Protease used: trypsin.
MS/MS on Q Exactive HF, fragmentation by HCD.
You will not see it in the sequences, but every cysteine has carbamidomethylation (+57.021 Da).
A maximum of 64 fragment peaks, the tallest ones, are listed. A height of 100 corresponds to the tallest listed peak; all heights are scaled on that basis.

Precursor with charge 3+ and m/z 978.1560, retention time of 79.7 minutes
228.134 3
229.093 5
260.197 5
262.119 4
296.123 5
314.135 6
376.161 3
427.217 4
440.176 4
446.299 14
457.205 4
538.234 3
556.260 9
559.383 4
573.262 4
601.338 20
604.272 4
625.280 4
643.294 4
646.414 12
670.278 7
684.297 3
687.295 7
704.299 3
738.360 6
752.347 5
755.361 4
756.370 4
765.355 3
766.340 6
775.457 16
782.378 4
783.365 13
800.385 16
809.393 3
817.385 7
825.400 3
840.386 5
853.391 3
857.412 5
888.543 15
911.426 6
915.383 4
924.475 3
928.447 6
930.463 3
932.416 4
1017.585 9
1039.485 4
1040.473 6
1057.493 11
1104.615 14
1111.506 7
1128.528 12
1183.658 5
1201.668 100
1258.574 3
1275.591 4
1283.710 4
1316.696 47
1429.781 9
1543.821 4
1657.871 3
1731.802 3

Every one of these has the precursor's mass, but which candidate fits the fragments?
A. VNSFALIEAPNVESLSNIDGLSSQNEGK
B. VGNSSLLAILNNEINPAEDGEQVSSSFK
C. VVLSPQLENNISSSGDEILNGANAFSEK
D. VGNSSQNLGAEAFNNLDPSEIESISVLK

Answer: D (VGNSSQNLGAEAFNNLDPSEIESISVLK). Totals of matched b and y ions: 0 for A, 1 for B, 0 for C and 22 for D.

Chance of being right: 0.99
Peak annotations: 228.134 (internal NL); 229.093 (internal NN); 260.197 (y2); 262.119 (internal FN); 296.123 (internal PSE-H2O); 314.135 (internal PSE); 376.161 (internal FNN); 427.217 (internal PSEI); 446.299 (y4); 457.205 (internal NNLD); 556.260 (internal PSEIE); 559.383 (y5); 573.262 (b6); 601.338 (y11^2+); 643.294 (internal PSEIES); 646.414 (y6); 670.278 (b7-NH3); 775.457 (y7); 782.378 (b8-H2O); 783.365 (b8-NH3); 800.385 (b8); 840.386 (b9-NH3); 857.412 (b9); 888.543 (y8); 911.426 (b10-NH3); 928.447 (b10); 1017.585 (y9); 1039.485 (b11-H2O); 1040.473 (b11-NH3); 1057.493 (b11); 1104.615 (y10); 1111.506 (b12-NH3); 1128.528 (b12); 1183.658 (y11-H2O); 1201.668 (y11); 1258.574 (b13-NH3); 1275.591 (b13); 1316.696 (y12); 1429.781 (y13); 1543.821 (y14); 1657.871 (y15); 1731.802 (b17)